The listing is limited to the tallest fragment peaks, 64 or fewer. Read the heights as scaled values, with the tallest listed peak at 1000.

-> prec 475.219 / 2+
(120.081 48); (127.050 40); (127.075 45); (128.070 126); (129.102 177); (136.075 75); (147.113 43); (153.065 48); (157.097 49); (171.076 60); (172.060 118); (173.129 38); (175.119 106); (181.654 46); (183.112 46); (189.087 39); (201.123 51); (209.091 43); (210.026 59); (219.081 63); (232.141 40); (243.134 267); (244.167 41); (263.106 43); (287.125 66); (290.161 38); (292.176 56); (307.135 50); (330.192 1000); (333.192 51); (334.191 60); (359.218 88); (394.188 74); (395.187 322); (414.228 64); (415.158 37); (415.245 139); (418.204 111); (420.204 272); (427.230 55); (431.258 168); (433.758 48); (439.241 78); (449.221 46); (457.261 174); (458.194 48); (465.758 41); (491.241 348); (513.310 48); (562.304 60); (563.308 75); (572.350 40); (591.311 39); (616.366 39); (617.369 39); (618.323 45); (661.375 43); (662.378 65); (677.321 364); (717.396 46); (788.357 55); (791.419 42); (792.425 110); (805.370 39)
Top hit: GSQWAGMGR, 0.99
Elemental formula: C39H60N14O12S
Residues whose order the peaks leave open: G1-Q3, G6-M7
Marked peaks: b2-H2O (127.050), y1 (175.119), y2 (232.141), y4 (420.204), y5 (491.241), y6 (677.321), y7-NH3 (788.357)

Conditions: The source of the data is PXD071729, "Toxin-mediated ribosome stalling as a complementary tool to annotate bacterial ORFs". The origin of the sample is Mycobacterium tuberculosis H37Rv. Enzymatic digestion was performed using trypsin. The mass spectrometer used for acquisition was Orbitrap Eclipse.